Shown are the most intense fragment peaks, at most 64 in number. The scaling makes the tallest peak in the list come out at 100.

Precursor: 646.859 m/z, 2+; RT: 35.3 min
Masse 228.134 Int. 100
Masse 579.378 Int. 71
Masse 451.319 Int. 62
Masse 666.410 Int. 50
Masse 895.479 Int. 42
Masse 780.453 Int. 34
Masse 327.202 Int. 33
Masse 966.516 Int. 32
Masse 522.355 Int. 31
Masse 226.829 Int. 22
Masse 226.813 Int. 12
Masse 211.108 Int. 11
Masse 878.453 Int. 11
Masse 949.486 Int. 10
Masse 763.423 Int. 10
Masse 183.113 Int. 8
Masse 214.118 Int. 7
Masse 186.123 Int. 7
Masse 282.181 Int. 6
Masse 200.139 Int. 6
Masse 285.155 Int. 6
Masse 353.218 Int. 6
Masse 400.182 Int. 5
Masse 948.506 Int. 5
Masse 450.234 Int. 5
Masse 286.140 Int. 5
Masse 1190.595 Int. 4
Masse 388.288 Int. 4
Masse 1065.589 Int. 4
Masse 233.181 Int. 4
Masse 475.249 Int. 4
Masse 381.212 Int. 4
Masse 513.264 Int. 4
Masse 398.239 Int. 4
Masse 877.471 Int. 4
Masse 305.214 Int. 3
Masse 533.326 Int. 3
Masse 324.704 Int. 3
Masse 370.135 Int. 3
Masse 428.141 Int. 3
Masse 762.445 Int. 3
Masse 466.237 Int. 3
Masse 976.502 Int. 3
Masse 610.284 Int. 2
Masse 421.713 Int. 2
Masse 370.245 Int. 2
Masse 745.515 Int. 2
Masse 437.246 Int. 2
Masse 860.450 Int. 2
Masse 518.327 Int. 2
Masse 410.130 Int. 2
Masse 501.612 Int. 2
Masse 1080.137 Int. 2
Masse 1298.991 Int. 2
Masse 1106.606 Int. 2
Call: LNVADNSGAK(+304.21)
Posterior probability: 99%
Chemical formula: C48[13C]7H94N14[15N]2O19
Calculated monoisotopic mass: 1291.7057 Da
Share of listed intensity explained: 84%
Bond coverage: 8 of 9
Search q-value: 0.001
Protein: Large ribosomal subunit protein uL14 (rplN, Q6MJ24)
Neutral mass: 1291.703 Da
Order not fixed by the main ion series: L1-N2
Fragment assignments: int. NV-CO 186.123; a2 200.139; b2-NH3 211.108; int. NV 214.118; b2 228.134; int. NVA 285.155; int. VAD 286.140; cleaved tag 305.214; b3 327.202; a4 370.245; b4-NH3 381.212; b4 398.239; int. NVAD 400.182; y1 451.319; y7-NH3++ 475.249; b5 513.264; y2 522.355; y3 579.378; b6-NH3 610.284; y4 666.410; y5-H2O 762.445; y5-NH3 763.423; y5 780.453; y6-H2O 877.471; y6-NH3 878.453; y6 895.479; y7-H2O 948.506; y7-NH3 949.486; y7 966.516; y8 1065.589

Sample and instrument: Peptides were produced with trypsin as the protease. Instrument = Orbitrap Fusion Lumos.